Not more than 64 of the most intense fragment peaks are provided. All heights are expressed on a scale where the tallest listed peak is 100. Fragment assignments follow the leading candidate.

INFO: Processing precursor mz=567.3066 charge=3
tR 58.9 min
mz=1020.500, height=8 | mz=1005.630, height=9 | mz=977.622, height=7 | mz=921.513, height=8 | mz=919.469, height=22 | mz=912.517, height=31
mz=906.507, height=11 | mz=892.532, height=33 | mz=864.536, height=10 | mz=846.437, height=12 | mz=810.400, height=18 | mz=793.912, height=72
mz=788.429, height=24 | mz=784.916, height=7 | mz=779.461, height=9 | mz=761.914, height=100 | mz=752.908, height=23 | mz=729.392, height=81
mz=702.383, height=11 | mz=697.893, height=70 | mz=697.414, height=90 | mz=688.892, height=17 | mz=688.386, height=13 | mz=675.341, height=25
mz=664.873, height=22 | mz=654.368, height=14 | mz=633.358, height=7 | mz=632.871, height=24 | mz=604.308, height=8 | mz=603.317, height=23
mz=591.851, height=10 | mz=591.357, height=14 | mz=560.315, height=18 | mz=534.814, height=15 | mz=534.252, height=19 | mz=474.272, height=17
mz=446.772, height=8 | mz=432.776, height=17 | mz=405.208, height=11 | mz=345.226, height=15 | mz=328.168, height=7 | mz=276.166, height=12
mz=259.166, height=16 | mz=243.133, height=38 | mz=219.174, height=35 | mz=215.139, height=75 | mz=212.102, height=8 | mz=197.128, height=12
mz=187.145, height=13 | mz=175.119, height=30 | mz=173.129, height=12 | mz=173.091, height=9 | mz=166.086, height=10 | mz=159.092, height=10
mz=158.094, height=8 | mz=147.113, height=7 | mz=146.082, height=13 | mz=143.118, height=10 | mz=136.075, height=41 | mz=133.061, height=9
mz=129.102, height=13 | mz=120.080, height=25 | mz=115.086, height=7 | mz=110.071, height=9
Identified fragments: 175.119 y1 +R | 345.226 y3 +GL | 474.272 y4 +E | 603.317 y5 +E | 702.383 y6 +V | 912.517 y8 +PL | 534.814 y9++ +R | 591.357 y10++ +L | 664.873 y11++ +M(+15.99) | 729.392 y12++ +E | 793.912 y13++ +E | 243.133 b2 +LE | 158.094 y1-NH3 | 632.871 y11-CH4SO++ | 761.914 y13-CH4SO++ | 784.916 y13-H2O++ | 215.139 a2
Matches:
- LEEM(+15.99)LRPLVEEGLR (0.99)
PTMs: oxidation on M4
Formula: C73H126N20O24S
Calculated monoisotopic mass: 1698.8975 Da
Precursor error: +0.3 ppm
Matched intensity: 42%
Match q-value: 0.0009
Organism: Homo sapiens
Precursor neutral mass: 1698.898 Da
Residues whose order the peaks leave open: P7-L8, G12-L13

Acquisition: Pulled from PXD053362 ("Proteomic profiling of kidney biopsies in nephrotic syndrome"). Sample source (organism): Homo sapiens. Conditions of this sample: material: laser-microdissected kidney biopsy tissue (FFPE); clinical group: idiopathic nephrotic syndrome. The sample was digested using trypsin. Acquisition details: instrument Orbitrap Exploris 480, fragmentation HCD.